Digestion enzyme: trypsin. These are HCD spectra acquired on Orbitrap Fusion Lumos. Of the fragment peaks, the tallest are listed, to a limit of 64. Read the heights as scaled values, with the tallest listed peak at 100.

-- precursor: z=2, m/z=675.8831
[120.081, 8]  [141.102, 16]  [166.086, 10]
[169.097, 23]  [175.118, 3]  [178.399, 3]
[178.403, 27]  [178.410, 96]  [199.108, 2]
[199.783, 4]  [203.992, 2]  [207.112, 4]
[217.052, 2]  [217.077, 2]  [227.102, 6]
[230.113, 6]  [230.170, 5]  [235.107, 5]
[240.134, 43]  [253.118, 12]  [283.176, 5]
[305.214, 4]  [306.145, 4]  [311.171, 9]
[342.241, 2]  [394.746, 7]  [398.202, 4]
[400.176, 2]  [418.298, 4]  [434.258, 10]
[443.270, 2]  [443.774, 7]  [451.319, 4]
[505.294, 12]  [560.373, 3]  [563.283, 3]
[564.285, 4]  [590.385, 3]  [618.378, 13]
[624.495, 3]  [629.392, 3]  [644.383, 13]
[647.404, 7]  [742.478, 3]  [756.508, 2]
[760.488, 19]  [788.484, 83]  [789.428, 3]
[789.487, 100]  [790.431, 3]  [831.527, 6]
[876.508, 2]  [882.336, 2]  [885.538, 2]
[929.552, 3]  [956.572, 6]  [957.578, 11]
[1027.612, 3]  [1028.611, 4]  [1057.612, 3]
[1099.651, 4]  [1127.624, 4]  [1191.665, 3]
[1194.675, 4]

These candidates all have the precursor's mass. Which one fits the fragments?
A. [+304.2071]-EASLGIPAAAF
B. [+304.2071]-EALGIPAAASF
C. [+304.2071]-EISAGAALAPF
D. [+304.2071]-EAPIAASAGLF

Select B ([+304.2071]-EALGIPAAASF). Matching the b and y ions to the spectrum gives 3 for A, 10 for B, 2 for C and 3 for D.

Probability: 99%
Annotation: 788.484 [b5]; 240.134 [internal PAA]; 760.488 [a5]; 618.378 [b3]; 253.118 [y2]; 505.294 [b2]; 166.086 [y1]; 434.258 [b1]; 311.171 [internal PAAA]; 120.081 [imm(F)]; 956.572 [b7]; 230.113 [internal AAS]; 235.107 [y2-H2O]; 305.214 [cleaved tag]; 398.202 [internal PAAAS]; 306.145 [y3-H2O]; 590.385 [a3]; 1027.612 [b8]; 563.283 [y6]; 885.538 [b6]